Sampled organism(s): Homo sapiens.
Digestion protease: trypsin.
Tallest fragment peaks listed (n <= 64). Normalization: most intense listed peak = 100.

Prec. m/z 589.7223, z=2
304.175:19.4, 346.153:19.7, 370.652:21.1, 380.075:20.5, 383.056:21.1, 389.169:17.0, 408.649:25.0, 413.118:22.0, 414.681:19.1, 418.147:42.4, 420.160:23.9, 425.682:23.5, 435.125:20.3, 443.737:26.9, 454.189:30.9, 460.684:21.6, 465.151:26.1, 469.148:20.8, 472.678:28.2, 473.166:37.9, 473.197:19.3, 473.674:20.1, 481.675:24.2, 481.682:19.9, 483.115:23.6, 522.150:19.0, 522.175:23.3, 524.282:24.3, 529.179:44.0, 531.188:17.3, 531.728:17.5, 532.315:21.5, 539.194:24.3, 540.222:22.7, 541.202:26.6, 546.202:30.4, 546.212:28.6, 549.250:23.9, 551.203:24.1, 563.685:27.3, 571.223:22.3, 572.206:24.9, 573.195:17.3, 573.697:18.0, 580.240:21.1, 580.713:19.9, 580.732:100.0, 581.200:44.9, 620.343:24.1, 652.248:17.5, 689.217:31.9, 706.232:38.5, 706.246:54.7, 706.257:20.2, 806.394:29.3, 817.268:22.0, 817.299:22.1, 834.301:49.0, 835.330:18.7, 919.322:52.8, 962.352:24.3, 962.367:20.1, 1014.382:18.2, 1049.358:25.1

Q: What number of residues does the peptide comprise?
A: 8 residues long.

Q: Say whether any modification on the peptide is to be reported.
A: Yes, this peptide carries carbamidomethylation on C5 and phosphorylation on Y7.

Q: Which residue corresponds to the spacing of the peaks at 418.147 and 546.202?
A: Peak-to-peak difference 128.055; matches glutamine (Q), residue mass 128.059.

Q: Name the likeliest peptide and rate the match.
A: {"TDQQC[Carbamidomethyl]QY[Phospho]R": "near certain, 99%"}

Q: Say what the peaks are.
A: y2 = 418.147, y3 = 546.202, y4 = 706.232, y5 = 834.301, y6 = 962.352, y6++ = 481.682, y7++ = 539.194, b4 = 473.197, y3-NH3 = 529.179, y4-NH3 = 689.217, y5-NH3 = 817.268, y6-NH3++ = 473.166, precursor-H2O++ = 580.713, precursor-NH3++ = 581.200